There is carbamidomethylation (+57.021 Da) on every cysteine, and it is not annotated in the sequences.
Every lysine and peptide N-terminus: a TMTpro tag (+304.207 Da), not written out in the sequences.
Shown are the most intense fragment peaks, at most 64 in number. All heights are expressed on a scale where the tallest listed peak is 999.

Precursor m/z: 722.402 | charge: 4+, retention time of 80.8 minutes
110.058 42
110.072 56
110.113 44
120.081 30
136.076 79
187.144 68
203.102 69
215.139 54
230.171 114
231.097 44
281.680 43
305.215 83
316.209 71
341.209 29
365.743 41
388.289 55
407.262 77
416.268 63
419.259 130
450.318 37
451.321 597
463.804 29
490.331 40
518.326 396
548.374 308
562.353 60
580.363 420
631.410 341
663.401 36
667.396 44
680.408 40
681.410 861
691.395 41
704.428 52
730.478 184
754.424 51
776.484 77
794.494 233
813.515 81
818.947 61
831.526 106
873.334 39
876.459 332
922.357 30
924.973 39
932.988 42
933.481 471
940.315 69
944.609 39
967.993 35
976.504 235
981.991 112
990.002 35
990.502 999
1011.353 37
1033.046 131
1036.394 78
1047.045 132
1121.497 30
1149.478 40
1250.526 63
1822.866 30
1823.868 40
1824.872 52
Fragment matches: 136.08 immonium Y, 187.14 TL-CO internal, 203.10 TE-CO internal, 215.14 TL internal, 231.10 TE internal, 281.68 y(2)-H2O++, 305.22 whole tag, 341.21 y(3)++, 419.26 b(1), 451.32 y(1), 490.33 a(2), 518.33 b(2), 562.35 y(2)-H2O, 580.36 y(2), 631.41 b(3), 663.40 y(3)-H2O, 681.41 y(3), 730.48 b(4), 754.42 b(10)++, 776.48 y(4)-H2O, 794.49 y(4), 813.52 b(5)-H2O, 818.95 b(11)++, 831.53 b(5), 876.46 b(12)++, 924.97 b(13)-NH3++, 933.48 b(13)++, 944.61 b(6), 981.99 b(14)-NH3++, 990.50 b(14)++, 1047.05 b(15)++
Possible sequences:
* NVLVTLYERDEDNNLLTEK: 99%
PTMs: only the fixed ones; Elemental formula: C114[13C]14H210N28[15N]4O42; Calculated mass: 2885.5631 Da; Bonds covered: 15 of 18; Taxon: Homo sapiens; Measured neutral mass: 2885.579 Da; Residues the ladder does not order: Y7-D10

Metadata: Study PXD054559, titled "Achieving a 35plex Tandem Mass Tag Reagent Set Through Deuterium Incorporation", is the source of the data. The specimen is from Homo sapiens. Conditions of this sample: material: cells. The digesting enzyme was trypsin. These are HCD spectra.